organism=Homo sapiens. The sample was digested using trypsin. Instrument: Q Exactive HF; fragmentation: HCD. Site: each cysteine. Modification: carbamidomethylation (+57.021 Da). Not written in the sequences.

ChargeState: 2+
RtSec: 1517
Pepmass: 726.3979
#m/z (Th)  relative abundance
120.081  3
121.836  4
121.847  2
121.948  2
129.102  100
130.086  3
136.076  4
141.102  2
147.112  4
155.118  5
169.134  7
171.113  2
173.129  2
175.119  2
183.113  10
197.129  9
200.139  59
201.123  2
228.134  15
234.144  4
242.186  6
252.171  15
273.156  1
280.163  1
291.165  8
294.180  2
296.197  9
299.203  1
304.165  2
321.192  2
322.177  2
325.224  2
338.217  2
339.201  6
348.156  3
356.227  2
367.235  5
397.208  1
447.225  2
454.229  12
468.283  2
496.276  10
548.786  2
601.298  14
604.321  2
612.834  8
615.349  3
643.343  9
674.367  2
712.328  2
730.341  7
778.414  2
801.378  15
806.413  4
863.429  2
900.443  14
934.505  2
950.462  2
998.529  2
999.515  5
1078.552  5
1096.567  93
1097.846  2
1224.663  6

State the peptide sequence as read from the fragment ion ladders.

Neutral precursor mass: 1450.781 Da, from m/z 726.3979 at charge 2+.

y ladder, starting at 19.018 for water plus a proton, read from the C-terminus:
y1 147.112: +128.094 = K
y2 234.144: +87.032 = S
y3 291.165: +57.021 = G
y4 454.229: +163.064 = Y
y5 601.298: +147.069 = F
y6 730.341: +129.043 = E
y7 801.378: +71.037 = A
y8 900.443: +99.065 = V
y9 999.515: +99.072 = V
y10 1096.567: +97.052 = P
y11 1224.663: +128.096 = K
From: last y ion; to: whole peptide (MH+); difference: 227.13 = a gap consistent with A + R, or L/I + N, or Q + V

b series read N-terminus first; origin at a proton (1.007):
b2 228.134: +227.127 = a gap consistent with A + R, or L/I + N, or Q + V
b3 356.227: +128.093 = K

Combined: [gap 227.127]KPVVAEFYGSK. These steps give only the mass of each gap.

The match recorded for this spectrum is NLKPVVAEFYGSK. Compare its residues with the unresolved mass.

The gap of 227.127 is NL, calculated 227.127.
Total: 1450.782 Da calculated, 1450.781 Da from the precursor.

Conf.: almost certain
Explained peaks:
imm(F)	120.081
y1-H2O	129.102
y1-NH3	130.086
imm(Y)	136.076
y1	147.112
internal PV-CO	169.134
internal VA	171.113
internal PV	197.129
a2	200.139
b2	228.134
y2	234.144
internal LK	242.186
y3-H2O	273.156
y3	291.165
internal PVV	296.197
internal KPV	325.224
b3-H2O	338.217
b3-NH3	339.201
internal AEF	348.156
b3	356.227
internal PVVA	367.235
internal VAEF	447.225
y4	454.229
internal PVVAE	496.276
y10 2+	548.786
y5	601.298
y11-NH3 2+	604.321
y11 2+	612.834
internal PVVAEF	643.343
y6-H2O	712.328
y6	730.341
y7	801.378
y8	900.443
y9	999.515
y10-H2O	1078.552
y10	1096.567
y11	1224.663